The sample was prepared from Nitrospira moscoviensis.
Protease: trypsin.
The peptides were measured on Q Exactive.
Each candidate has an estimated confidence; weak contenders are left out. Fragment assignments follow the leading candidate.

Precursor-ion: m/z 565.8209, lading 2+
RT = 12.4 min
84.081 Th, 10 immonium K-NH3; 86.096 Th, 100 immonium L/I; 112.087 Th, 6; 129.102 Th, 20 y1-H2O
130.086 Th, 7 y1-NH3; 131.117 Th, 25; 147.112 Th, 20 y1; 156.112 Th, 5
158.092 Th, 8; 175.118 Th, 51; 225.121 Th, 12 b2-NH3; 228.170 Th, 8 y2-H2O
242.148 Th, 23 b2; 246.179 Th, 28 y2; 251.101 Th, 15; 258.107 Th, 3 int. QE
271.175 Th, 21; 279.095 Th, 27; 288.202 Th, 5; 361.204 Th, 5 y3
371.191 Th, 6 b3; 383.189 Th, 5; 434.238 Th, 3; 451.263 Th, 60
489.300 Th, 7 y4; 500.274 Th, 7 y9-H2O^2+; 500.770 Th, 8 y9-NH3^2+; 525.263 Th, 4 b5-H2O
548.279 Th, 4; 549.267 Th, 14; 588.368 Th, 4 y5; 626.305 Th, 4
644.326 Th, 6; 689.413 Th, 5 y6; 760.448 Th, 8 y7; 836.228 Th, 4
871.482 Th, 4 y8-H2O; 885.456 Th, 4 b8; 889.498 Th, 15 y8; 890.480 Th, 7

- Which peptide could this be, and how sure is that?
  IQEATVKDVK
Confidence in the match: 99%

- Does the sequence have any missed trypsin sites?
  1, C-terminal to K7.

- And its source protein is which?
  Putative nitrite oxidoreductase, membrane subunit (NITMOv2_0740, A0A0K2G877), residues 79 to 88.

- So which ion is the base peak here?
  It is immonium L/I at m/z 86.096: the immonium ion of leucine or isoleucine.

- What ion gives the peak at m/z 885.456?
  It is b8 at m/z 885.456: the first 8 residues (IQEATVKD), charge 1+.